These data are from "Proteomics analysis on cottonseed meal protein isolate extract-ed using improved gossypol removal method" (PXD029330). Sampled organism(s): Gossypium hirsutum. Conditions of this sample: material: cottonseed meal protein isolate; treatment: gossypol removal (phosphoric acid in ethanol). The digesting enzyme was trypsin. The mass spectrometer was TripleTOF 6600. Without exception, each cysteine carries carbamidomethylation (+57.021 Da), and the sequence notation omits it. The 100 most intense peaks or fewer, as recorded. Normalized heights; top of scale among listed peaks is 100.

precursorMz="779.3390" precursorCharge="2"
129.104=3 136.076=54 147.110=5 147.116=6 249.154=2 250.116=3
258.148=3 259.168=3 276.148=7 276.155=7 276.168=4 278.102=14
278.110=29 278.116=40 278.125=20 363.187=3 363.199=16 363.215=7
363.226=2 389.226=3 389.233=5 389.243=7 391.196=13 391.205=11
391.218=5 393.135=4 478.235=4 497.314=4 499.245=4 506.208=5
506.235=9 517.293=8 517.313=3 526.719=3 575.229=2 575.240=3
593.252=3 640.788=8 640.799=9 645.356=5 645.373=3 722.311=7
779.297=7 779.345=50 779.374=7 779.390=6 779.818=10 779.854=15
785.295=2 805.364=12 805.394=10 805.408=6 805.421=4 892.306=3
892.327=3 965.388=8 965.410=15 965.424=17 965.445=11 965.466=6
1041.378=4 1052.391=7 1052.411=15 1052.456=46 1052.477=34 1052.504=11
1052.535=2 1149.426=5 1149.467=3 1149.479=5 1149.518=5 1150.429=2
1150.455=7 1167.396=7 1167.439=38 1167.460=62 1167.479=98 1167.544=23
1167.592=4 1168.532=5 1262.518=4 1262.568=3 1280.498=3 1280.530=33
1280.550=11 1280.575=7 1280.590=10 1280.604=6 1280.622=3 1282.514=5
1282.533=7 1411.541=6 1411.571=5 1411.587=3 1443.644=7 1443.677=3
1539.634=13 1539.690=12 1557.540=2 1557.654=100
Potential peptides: {"GGYIDSCCQQLEK": "confident, 99%"}
Molecular formula: C63H100N18O24S2; Calculated mass: 1556.6599 Da; Bond coverage: 11 of 12; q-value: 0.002; Cleavage: one end was not made by the enzyme
Marked peaks:
1167.479  y9
136.076  immonium Y
1052.456  y8
278.116  b3
965.424  y7
391.196  b4
1280.550  y10
805.394  y6
506.235  b5
517.293  y4
640.788  y10²⁺
722.311  y11²⁺
276.155  y2
1150.455  y9-NH3
1443.644  y11
389.243  y3
645.356  y5
147.110  y1
1282.514  b11
1411.571  b12
1041.378  b9
1149.467  y9-H2O
250.116  a3
575.240  b6-H2O
258.148  y2-H2O
1262.568  y10-H2O
129.104  y1-H2O
526.719  y8²⁺
593.252  b6